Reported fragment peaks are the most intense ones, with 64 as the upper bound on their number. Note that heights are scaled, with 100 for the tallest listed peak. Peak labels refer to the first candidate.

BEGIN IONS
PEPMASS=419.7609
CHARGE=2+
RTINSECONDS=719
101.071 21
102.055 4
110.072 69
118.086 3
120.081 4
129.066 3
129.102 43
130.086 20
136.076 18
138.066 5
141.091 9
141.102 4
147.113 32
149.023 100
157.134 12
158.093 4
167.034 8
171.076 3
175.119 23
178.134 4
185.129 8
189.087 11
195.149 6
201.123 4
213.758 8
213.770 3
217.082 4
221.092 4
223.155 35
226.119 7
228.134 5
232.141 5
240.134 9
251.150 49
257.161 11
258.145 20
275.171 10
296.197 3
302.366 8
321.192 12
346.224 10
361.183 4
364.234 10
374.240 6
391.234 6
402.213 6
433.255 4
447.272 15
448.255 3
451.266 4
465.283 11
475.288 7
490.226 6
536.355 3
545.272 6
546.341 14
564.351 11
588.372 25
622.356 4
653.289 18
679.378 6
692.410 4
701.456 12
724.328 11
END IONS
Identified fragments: 147.11 -> y(1), 275.17 -> y(2), 374.24 -> y(3), 475.29 -> y(4), 588.37 -> y(5), 701.46 -> y(6), 251.15 -> b(2), 364.23 -> b(3), 465.28 -> b(4), 564.35 -> b(5), 692.41 -> b(6), 129.10 -> y(1)-H2O, 130.09 -> y(1)-NH3, 257.16 -> y(2)-H2O, 258.15 -> y(2)-NH3, 346.22 -> b(3)-H2O, 447.27 -> b(4)-H2O, 546.34 -> b(5)-H2O, 223.16 -> a(2), 536.36 -> a(5), 201.12 -> int(TV), 228.13 -> int(VQ), 101.07 -> immonium Q, 110.07 -> immonium H
Hits: {"HLITVQK": "confident, 99%"}
Molecular formula: C38H67N11O10; Cleavages seen: 6 of 6; Species: Legionella pneumophila

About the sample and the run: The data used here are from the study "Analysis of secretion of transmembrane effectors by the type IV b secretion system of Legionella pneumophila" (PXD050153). Taxon: Legionella pneumophila. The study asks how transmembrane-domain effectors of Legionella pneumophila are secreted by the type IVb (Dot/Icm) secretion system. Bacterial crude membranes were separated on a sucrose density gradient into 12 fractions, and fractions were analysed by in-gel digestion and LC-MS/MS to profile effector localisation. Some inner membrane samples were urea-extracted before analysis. The peptides come from proteins digested with trypsin. Mass spectrometer Q Exactive, fragmentation HCD.